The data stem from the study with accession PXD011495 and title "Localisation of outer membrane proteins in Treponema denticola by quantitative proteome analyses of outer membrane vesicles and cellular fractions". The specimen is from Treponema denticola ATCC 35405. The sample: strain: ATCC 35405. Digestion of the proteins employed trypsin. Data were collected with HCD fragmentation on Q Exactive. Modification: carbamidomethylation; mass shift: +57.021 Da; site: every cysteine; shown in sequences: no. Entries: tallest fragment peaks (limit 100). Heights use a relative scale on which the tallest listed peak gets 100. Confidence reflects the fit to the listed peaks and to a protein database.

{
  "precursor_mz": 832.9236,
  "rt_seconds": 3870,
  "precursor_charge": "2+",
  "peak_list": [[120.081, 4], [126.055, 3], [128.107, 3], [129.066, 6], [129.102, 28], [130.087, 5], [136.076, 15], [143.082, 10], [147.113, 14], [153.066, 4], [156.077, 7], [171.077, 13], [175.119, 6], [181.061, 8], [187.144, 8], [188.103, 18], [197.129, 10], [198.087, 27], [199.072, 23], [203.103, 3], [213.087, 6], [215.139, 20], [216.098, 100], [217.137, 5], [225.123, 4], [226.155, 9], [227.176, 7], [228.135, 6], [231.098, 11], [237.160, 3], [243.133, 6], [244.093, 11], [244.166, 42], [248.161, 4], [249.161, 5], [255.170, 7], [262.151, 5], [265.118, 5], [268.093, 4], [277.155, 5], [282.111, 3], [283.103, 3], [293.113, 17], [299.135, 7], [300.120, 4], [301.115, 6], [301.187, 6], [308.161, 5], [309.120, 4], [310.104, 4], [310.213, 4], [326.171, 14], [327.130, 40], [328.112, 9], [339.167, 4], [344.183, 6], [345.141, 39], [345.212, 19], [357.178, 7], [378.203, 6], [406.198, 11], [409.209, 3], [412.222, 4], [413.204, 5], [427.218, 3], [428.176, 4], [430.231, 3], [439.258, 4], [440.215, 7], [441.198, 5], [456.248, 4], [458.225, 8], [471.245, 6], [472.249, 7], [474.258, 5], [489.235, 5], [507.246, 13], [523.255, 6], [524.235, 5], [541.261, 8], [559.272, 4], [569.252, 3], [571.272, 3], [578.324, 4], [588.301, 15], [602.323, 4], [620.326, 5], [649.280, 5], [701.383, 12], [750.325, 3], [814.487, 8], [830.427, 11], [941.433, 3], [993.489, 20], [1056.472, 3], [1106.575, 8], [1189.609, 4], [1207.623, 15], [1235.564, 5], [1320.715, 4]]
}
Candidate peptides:
1) NTEITLYEINETPK [near certain]
PTMs: none
Calculated monoisotopic mass: 1663.8305 Da
Error: +1.3 ppm
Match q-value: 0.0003
From protein: Uncharacterized protein (TDE_1255, Q73NA0)
Protein positions: 140-153
Precursor neutral mass: 1663.833 Da
Order taken from the database: N1-T2
Identified fragments: y1 (147.113), y2 (244.166), y3 (345.212), y4 (474.258), y5 (588.301), y6 (701.383), y7 (830.427), y8 (993.489), y9 (1106.575), y10 (1207.623), y11 (1320.715), b2 (216.098), b3 (345.141), b4 (458.225), b5 (559.272), y1-H2O (129.102), y1-NH3 (130.087), y2-H2O (226.155), y4-H2O (456.248), y5-NH3 (571.272), y10-H2O (1189.609), b2-H2O (198.087), b2-NH3 (199.072), b3-H2O (327.130), b3-NH3 (328.112), b4-H2O (440.215), b4-NH3 (441.198), b5-H2O (541.261), a2 (188.103), a4 (430.231), internal IT-CO (187.144), internal IT-H2O (197.129), internal TE-CO (203.103), internal TE-H2O (213.087), internal IT (215.139), internal EI-H2O (225.123), internal IN (228.135), internal TE (231.098), internal EI (243.133), internal NE (244.093), internal LY-CO (249.161), internal YE-CO (265.118), internal LY (277.155), internal YE (293.113), internal TEI-H2O (326.171), internal EIN-H2O (339.167), internal TEI (344.183), internal EIN (357.178), internal TLY (378.203), internal LYE (406.198), internal TLYE (507.246), imm(Y) (136.076)